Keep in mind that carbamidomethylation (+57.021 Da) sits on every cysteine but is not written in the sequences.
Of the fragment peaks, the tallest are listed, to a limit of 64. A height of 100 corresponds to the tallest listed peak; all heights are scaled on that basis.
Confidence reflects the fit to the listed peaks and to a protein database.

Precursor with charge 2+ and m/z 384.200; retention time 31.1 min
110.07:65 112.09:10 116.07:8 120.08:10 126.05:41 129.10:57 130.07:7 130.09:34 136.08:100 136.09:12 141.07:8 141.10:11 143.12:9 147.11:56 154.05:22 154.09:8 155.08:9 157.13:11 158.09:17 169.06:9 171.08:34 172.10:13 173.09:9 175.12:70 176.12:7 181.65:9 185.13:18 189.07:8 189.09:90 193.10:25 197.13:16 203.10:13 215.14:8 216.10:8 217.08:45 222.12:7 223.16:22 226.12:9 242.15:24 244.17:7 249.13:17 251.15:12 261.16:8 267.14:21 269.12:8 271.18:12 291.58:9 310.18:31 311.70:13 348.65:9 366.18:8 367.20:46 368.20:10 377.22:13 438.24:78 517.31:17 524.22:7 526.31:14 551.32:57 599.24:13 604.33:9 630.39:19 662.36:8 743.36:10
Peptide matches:
1. SEIAGYK: 99%
Chemical formula: C34H54N8O12 | Explained intensity: 44% | Bond coverage: 5 of 6 | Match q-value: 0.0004 | Precursor neutral mass: 766.385 Da | Order taken from the database: S1-E2
Peak identities:
* 147.11 = y1
* 310.18 = y2
* 367.20 = y3
* 438.24 = y4
* 551.32 = y5
* 217.08 = b2
* 129.10 = y1-H2O
* 130.09 = y1-NH3
* 189.09 = a2
* 242.15 = internal IAG
* 136.08 = imm(Y)

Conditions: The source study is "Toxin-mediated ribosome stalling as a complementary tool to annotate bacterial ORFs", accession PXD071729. The biological material was derived from Mycobacterium tuberculosis H37Rv. Digestion: trypsin. Instrument | Orbitrap Eclipse.